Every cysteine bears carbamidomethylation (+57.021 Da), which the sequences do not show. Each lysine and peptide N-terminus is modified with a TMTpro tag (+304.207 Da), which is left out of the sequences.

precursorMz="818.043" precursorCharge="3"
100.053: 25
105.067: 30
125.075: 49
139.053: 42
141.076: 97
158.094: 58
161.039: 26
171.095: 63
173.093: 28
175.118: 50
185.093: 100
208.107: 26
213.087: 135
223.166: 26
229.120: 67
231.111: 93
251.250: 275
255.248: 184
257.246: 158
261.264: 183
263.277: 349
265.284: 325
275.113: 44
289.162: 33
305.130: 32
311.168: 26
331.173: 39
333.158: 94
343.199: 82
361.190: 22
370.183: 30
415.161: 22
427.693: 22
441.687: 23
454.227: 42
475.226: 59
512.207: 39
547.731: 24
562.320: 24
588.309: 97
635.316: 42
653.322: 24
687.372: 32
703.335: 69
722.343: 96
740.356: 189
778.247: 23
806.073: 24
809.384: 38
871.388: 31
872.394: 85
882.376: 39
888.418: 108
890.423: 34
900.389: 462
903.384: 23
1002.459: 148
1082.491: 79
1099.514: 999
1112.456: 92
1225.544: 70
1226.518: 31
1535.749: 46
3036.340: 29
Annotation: 175.118 -> y1, 289.162 -> y3, 475.226 -> y5, 588.309 -> y6, 703.335 -> y7, 888.418 -> y9, 1002.459 -> y10, 1099.514 -> y11, 653.322 -> b3, 740.356 -> b4, 900.389 -> b5, 1112.456 -> b7, 1225.544 -> b8, 158.094 -> y1-NH3, 871.388 -> y9-NH3, 1082.491 -> y11-NH3, 635.316 -> b3-H2O, 722.343 -> b4-H2O, 882.376 -> b5-H2O, 872.394 -> a5, 185.093 -> PD-CO internal, 213.087 -> PD internal, 229.120 -> DL internal, 454.227 -> PDLQ internal, 512.207 -> PNGQD internal
Hits:
#1 STCSCPDLQPNGQDLGEGGR, very high
Mods: only the fixed ones | Formula: C91[13C]7H159N29[15N]2O38S2 | Share of listed intensity explained: 54% | Bonds covered: 13 of 19 | Measured neutral mass: 2451.107 Da

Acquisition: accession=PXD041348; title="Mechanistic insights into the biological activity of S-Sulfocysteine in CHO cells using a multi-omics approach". Source species: Cricetulus griseus. Experimental condition: run type: fraction series; strain: CHO-K1 GS; material: cells; extract: tryptic peptides, high pH reversed-phase fraction; fraction: fraction 1. Proteins were subjected to digestion with trypsin. The instrument used was timsTOF Pro.